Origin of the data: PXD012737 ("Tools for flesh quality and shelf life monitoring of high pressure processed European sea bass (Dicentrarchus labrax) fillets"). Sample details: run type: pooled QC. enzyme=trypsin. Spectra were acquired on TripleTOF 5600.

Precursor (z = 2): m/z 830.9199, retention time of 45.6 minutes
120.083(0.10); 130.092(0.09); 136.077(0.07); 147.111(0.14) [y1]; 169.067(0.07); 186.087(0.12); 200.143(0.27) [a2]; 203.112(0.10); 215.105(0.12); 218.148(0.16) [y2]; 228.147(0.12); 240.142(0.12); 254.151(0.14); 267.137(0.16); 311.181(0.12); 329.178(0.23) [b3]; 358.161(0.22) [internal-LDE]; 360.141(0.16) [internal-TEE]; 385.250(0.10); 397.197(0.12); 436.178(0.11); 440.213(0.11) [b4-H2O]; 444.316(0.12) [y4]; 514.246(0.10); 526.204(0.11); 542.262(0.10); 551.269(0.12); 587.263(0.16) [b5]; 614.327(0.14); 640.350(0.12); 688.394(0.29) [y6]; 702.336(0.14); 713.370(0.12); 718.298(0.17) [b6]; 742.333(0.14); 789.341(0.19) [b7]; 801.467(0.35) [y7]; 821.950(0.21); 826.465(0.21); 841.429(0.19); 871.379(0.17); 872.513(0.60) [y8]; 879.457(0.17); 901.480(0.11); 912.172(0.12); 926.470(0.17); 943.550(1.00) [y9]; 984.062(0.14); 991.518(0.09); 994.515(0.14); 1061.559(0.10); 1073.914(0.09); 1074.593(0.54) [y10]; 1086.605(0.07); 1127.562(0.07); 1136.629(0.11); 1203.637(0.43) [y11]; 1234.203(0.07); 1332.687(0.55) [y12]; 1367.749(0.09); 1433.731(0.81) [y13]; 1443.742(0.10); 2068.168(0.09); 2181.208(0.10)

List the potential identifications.
- NLTEEMAALDEIIAK (confidence 90%)

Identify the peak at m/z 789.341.
m/z 789.341 is b7: the first 7 residues (NLTEEMA), charge 1+.